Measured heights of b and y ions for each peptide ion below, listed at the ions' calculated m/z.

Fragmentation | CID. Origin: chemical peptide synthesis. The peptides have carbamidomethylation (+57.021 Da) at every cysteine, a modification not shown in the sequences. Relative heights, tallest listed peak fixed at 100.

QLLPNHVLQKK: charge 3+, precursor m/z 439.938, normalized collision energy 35
138.108	1	y2(2+)
147.113	2	y1
202.137	1	y3(2+)
242.150	2	b2
275.208	1	y2
308.213	1	y5(2+)
352.198	1	b6(2+)
355.234	1	b3
376.742	3	y6(2+)
401.732	1	b7(2+)
403.266	2	y3
452.287	1	b4
458.274	1	b8(2+)
482.290	100	y8(2+)
516.350	14	y4
522.303	1	b9(2+)
538.832	12	y9(2+)
566.330	1	b5
586.351	7	b10(2+)
595.374	2	y10(2+)
615.419	4	y5
703.389	1	b6
752.478	1	y6
802.457	1	b7
866.521	1	y7
915.541	1	b8
963.573	1	y8
1043.600	1	b9

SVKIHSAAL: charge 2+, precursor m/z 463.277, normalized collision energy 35
132.102	2	y1
187.108	32	b2
203.139	36	y2
274.176	4	y3
283.176	2	b5(2+)
306.179	1	y6(2+)
315.203	4	b3
326.692	9	b6(2+)
361.208	31	y4
362.211	39	b7(2+)
370.227	59	y7(2+)
397.730	100	b8(2+)
419.761	8	y8(2+)
428.287	17	b4
498.267	20	y5
565.346	53	b5
611.351	23	y6
652.378	11	b6
723.415	35	b7
739.446	74	y7
794.452	10	b8
838.515	1	y8

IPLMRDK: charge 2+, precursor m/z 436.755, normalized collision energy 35
147.113	2	y1
211.144	5	b2
262.140	1	y2
275.144	1	y4(2+)
306.189	1	b5(2+)
324.228	2	b3
331.686	4	y5(2+)
363.702	3	b6(2+)
380.213	100	y6(2+)
418.241	7	y3
455.269	1	b4
549.281	6	y4
611.370	2	b5
662.365	16	y5
726.397	7	b6
759.418	13	y6

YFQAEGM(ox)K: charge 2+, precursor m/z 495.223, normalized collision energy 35
147.113	1	y1
240.610	1	y4(2+)
276.128	2	y5(2+)
294.148	1	y2
311.139	34	b2
340.158	5	y6(2+)
351.170	12	y3
413.692	8	y7(2+)
439.198	15	b3
480.212	13	y4
510.235	4	b4
551.249	50	y5
639.277	5	b5
679.308	100	y6
696.299	1	b6
826.376	9	y7
843.334	3	b7

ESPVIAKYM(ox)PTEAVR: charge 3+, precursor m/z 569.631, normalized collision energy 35
173.116	1	y3(2+)
175.119	1	y1
217.082	2	b2
237.637	1	y4(2+)
274.187	1	y2
288.161	1	y5(2+)
314.135	1	b3
336.687	10	y6(2+)
345.224	2	y3
363.213	1	b7(2+)
410.205	3	y7(2+)
413.203	1	b4
474.267	5	y4
491.737	9	y8(2+)
518.263	2	b9(2+)
526.287	5	b5
555.784	31	y9(2+)
575.315	1	y5
591.303	100	y10(2+)
597.324	1	b6
617.313	1	b11(2+)
647.845	49	y11(2+)
672.367	24	y6
681.834	1	b12(2+)
697.379	7	y12(2+)
717.353	1	b13(2+)
725.419	1	b7
745.905	24	y13(2+)
766.887	1	b14(2+)
789.421	2	y14(2+)
819.403	1	y7
888.483	1	b8
982.466	1	y8
1035.518	1	b9